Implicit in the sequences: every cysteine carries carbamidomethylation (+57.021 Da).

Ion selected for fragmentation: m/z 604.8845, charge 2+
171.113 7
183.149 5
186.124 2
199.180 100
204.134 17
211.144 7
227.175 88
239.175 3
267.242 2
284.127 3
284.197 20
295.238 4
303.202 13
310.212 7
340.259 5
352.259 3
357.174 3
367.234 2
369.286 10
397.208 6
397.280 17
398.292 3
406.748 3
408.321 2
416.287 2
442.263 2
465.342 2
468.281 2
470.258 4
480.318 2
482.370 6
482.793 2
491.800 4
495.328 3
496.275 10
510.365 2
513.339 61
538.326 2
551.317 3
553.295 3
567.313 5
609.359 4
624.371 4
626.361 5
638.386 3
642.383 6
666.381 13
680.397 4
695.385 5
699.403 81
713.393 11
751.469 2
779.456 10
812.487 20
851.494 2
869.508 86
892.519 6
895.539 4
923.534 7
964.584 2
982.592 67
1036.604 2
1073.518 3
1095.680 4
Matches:
#1 LLLGIGEPLVGK, 0.99
Modified residues: none
Molecular formula: C57H101N13O15
Calculated mass: 1207.7540 Da
Precursor error: +0.4 ppm
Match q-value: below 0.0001
Protein: Molybdopterin-synthase adenylyltransferase (moeB, O67348)
Position in protein: 215-226
Residues the ladder does not order: G11-K12
What each peak is:
171.113: LG internal
183.149: PL-CO internal
186.124: y2-H2O+
199.180: a2+
204.134: y2+
211.144: PL internal
227.175: b2+
284.127: GEP internal
284.197: LLG internal
303.202: y3+
310.212: PLV internal
340.259: b3+
367.234: PLVG internal
369.286: a4+
397.208: IGEP internal
397.280: b4+
406.748: y8++
416.287: y4+
482.370: a5+
482.793: y10-H2O++
491.800: y10++
510.365: b5+
513.339: y5+
624.371: y6-H2O+
642.383: y6+
699.403: y7+
812.487: y8+
851.494: y9-H2O+
869.508: y9+
964.584: y10-H2O+
982.592: y10+
1095.680: y11+
Apparently also in the isolation window: RLQIDSPILLDYQLK (3+), giving y4+ 551.317, b5+ 626.361, b6+ 713.393, y7+ 892.519, b8+ 923.534

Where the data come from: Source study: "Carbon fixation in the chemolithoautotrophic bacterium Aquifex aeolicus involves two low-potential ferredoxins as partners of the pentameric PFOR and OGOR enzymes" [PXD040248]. The analysed material came from Aquifex aeolicus. Cells lysed, total soluble and membrane proteins solubilised in 5% SDS, trypsin digested on S-Trap micro columns; nano-LC C18 (EASY-spray) on Q Exactive Plus, top-10 data-dependent acquisition, Proteome Discoverer/Sequest search. Proteolysis: trypsin. Fragmentation mode: HCD.